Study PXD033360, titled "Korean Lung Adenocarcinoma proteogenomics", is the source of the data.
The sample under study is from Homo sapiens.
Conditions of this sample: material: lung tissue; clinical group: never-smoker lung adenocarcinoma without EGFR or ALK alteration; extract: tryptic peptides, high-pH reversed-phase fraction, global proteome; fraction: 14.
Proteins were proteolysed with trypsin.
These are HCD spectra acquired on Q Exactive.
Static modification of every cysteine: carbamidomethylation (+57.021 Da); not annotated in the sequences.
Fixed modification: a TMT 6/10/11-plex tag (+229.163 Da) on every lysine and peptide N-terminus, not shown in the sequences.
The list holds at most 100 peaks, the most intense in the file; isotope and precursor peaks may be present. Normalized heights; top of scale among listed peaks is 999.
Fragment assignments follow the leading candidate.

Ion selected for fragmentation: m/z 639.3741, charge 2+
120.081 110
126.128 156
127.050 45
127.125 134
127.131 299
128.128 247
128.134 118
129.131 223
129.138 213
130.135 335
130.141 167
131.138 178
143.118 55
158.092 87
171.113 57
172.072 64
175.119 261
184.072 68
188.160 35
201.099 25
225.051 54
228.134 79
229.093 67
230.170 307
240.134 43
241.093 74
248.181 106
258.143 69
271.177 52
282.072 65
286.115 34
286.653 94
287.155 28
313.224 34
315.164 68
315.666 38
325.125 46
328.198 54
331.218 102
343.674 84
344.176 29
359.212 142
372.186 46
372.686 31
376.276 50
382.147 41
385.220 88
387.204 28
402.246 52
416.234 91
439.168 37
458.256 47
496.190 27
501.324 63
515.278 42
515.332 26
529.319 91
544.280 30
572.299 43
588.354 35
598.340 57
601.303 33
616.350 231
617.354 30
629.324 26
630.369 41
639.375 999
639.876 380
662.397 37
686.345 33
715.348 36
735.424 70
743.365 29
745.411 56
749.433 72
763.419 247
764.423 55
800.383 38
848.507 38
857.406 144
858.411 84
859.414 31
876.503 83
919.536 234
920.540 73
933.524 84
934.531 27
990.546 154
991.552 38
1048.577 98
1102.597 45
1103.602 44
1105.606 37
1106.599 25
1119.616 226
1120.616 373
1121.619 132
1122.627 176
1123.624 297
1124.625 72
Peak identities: 175.12 is y1; 402.25 is y4; 515.33 is y5; 662.40 is y6; 749.43 is y7; 919.54 is y9; 359.21 is b1; 416.23 is b2; 529.32 is b3; 616.35 is b4; 763.42 is b5; 876.50 is b6; 933.52 is b7; 990.55 is b8; 158.09 is y1-NH3; 271.18 is y2-NH3; 328.20 is y3-NH3; 385.22 is y4-NH3; 598.34 is b4-H2O; 745.41 is b5-H2O; 331.22 is a1; 501.32 is a3; 588.35 is a4; 735.42 is a5; 848.51 is a6; 630.37 is p-H2O++; 639.38 is p++; 228.13 is int LGG; 240.13 is int GLS-H2O; 258.14 is int GLS; 120.08 is Imm-F; 230.17 is cleaved tag; 126.13 is reporter; 127.13 is reporter; 127.13 is reporter; 128.13 is reporter; 128.13 is reporter; 129.13 is reporter; 129.14 is reporter; 130.14 is reporter; 130.14 is reporter; 131.14 is reporter; 617.35 is b4 M+1; 639.88 is p++ M+1; 764.42 is b5 M+1; 920.54 is y9 M+1; 934.53 is b7 M+1; 991.55 is b8 M+1
Suggested sequence: EGLSFLGGLR, high
Modified residues: only the fixed ones | Chemical formula: C55[13C]4H97N14[15N]O16 | Mass error: -0.5 ppm | Share of listed intensity explained: 66% | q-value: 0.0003 | Taxon: Homo sapiens | Observed mass: 1276.734 Da | Residues the ladder does not order: none